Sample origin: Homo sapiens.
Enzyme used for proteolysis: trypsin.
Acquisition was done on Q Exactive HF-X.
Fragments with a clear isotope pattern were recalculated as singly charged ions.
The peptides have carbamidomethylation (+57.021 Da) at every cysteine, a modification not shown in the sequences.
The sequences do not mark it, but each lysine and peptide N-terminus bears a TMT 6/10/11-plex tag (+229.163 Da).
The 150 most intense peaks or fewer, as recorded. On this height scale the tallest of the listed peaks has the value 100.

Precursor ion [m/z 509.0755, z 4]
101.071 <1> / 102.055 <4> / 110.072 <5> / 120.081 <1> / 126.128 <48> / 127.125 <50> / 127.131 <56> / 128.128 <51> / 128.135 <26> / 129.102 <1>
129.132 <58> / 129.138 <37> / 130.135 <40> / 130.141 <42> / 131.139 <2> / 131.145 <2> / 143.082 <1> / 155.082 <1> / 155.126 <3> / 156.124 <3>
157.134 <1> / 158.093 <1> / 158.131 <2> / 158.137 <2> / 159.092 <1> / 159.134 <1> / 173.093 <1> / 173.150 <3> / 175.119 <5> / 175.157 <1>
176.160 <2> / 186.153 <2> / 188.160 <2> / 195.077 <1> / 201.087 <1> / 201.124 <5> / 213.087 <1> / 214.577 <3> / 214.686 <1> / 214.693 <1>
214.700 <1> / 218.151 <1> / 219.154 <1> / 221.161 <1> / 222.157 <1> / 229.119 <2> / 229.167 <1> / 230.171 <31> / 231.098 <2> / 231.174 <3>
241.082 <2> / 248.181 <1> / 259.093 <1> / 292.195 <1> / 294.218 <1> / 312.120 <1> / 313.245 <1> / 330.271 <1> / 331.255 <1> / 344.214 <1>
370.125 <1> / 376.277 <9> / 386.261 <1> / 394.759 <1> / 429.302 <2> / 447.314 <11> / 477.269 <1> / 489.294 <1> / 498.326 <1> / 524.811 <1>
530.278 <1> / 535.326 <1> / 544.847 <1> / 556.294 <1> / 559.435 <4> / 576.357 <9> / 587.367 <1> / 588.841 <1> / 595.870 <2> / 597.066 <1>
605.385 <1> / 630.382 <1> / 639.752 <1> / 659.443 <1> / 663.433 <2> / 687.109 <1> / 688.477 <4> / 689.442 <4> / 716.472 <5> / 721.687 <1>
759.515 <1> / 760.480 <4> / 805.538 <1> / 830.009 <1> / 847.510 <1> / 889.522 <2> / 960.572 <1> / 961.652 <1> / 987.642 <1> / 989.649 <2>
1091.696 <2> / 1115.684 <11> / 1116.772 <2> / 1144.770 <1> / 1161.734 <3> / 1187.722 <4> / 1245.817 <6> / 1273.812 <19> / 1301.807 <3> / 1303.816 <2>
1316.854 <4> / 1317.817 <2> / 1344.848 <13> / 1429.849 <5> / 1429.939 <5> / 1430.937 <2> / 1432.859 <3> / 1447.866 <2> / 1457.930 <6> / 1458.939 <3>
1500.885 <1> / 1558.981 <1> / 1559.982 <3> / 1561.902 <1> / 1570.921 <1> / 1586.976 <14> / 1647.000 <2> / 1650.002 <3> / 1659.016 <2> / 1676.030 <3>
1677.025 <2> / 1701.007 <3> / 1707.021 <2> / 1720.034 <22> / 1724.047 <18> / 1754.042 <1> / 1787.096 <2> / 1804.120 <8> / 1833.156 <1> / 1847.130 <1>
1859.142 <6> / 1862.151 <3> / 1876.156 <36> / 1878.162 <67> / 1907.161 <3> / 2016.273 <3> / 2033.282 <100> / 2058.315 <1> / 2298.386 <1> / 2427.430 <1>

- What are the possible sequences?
  KEAKEALEAK
Match probability: 99%

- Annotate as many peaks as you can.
  2033.282 = p | 129.132 = reporter ion | 127.131 = reporter ion | 128.128 = reporter ion | 127.125 = reporter ion | 126.128 = reporter ion | 130.141 = reporter ion | 130.135 = reporter ion | 129.138 = reporter ion | 230.171 = intact tag | 128.135 = reporter ion | 1273.812 = b5 | 1586.976 = b8 | 1344.848 = b6 | 447.314 = y2 | 376.277 = y1 | 576.357 = y3 | 1457.930 = b7 | 1245.817 = a5 | 1429.939 = a7 | 716.472 = b2 | 689.442 = y4 | 760.480 = y5 | 1316.854 = a6 | 559.435 = a1 | 688.477 = a2 | 102.055 = imm(E) | 1458.939 = b7 M+1 | 231.174 = intact tag M+1 | 1430.937 = a7 M+1 | 131.139 = reporter ion | 1317.817 = y8 | 1116.772 = a4 | 429.302 = y2-H2O | 131.145 = reporter ion | 889.522 = y6 | 759.515 = a3 | 294.218 = b1++ | 1558.981 = a8 | 1144.770 = b4

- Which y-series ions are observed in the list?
  y1, y2, y3, y4, y5, y6 and y8.

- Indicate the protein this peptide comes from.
  Dynactin subunit 1 (DCTN1, Q14203), residues 281 to 290.

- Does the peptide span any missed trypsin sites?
  2 in total, after K1 and K4.